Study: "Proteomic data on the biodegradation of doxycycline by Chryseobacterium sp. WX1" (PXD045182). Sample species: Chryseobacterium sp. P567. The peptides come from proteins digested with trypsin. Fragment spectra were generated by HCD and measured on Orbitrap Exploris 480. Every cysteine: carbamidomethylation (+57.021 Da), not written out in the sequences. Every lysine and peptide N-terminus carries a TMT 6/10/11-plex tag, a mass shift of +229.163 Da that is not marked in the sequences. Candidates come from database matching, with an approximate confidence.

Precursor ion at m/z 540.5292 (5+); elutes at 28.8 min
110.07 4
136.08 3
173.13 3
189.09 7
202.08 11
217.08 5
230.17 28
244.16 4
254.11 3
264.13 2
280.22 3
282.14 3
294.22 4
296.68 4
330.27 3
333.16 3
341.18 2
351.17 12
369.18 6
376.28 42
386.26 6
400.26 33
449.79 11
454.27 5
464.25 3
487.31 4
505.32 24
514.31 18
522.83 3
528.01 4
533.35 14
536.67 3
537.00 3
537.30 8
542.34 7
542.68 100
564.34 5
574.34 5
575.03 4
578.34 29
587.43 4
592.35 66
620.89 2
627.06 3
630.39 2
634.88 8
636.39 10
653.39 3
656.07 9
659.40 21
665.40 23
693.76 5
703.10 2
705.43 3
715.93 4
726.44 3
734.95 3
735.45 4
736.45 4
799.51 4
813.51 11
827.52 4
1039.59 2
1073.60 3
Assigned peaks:
y1: 376.28
y2: 505.32
y3: 592.35
y3(2+): 296.68
y4: 705.43
y8: 1073.60
y8(2+): 537.30
y9(2+): 715.93
b1: 587.43
b1(2+): 294.22
b3: 799.51
b3(2+): 400.26
b4(2+): 449.79
b5(2+): 514.31
b6(2+): 578.34
b7(2+): 634.88
b8(2+): 813.51
b8(3+): 542.68
b9(3+): 575.03
b11(3+): 636.39
b12(3+): 665.40
b13(3+): 703.10
y2-H2O: 487.31
y2-H2O(2+): 244.16
y3-H2O: 574.34
SE-CO internal: 189.09
SE internal: 217.08
PPS-H2O internal: 264.13
PPS internal: 282.14
PPSS internal: 369.18
intact tag: 230.17
Call: KPDVEQIKPPSSISEK, 99%
Formula: C110[13C]16H212N24[15N]4O35
Calculated mass: 2697.6088 Da
Explained intensity: 74%
Bonds covered: 13 of 15
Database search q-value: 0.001
Order not shown by the fragments: P2-D3, P10-S11